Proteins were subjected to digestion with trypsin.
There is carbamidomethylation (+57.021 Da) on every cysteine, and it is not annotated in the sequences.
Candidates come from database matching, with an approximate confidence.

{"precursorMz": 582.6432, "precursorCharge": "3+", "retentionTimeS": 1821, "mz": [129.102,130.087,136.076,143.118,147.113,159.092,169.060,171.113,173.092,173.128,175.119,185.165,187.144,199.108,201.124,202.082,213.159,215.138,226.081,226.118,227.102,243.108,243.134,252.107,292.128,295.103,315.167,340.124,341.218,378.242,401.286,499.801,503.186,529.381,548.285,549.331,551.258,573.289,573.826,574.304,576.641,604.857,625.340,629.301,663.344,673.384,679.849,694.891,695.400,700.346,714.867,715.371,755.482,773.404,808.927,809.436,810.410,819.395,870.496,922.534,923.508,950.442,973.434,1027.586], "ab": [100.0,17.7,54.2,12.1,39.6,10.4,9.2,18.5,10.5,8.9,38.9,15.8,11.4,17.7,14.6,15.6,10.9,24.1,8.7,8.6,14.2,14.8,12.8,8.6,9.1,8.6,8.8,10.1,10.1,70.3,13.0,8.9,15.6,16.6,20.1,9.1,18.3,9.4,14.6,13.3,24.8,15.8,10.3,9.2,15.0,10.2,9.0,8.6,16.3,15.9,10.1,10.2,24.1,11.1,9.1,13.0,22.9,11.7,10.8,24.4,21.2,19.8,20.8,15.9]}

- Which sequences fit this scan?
  EGGNYQVKDPEKLLR
Confidence: 0.99
Alternative assignments: nothing close

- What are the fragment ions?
  y6^2 378.242, immonium Y 136.076, y1 175.119, parent-18^3 576.641, y6 755.482, b9-18 973.434, y4 529.381, y10-17^2 604.857, b5-18 503.186, y14^2 iso1 809.436, y3 401.286, y7 870.496, b4-18 340.124, b2-18 169.060, y14^2 808.927, y9^2 549.331, y8^2 499.801, b3-18 226.081, y11^2 694.891